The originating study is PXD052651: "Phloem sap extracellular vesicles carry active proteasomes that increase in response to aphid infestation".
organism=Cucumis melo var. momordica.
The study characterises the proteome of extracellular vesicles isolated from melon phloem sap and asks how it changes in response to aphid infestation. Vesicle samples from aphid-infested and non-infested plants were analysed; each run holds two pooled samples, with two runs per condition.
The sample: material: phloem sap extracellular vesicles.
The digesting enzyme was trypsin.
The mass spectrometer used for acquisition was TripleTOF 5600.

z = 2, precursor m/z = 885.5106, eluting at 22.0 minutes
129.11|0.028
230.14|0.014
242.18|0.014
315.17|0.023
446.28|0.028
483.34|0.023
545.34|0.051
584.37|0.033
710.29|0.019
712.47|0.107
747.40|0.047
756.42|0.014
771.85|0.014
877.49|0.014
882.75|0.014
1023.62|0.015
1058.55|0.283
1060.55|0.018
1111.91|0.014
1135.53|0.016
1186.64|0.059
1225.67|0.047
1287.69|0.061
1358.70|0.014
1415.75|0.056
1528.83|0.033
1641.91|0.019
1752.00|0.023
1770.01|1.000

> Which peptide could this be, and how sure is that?
KIIGATKPVDSDVGTIR - 0.99

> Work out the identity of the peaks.
- 446.28: y(4)
- 545.34: y(5)
- 747.40: y(7)
- 1058.55: y(10)
- 1186.64: y(11)
- 1287.69: y(12)
- 1358.70: y(13)
- 1415.75: y(14)
- 1528.83: y(15)
- 1641.91: y(16)
- 483.34: b(5)
- 584.37: b(6)
- 712.47: b(7)
- 1023.62: b(10)
- 1225.67: b(12)
- 756.42: y(15)-17^2+
- 1770.01: p

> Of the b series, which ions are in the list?
b5, b6, b7, b10 and b12.

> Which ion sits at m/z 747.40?
The signal at m/z 747.40 corresponds to y(7), namely the last 7 residues (SDVGTIR), charge 1+.

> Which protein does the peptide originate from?
Nucleoside diphosphate kinase (E5676_scaffold291G00140, A0A5A7TZ01), residues 86 to 102.

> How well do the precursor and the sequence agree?
The calculated value is m/z 885.5096, and the resulting error is +1.1 ppm.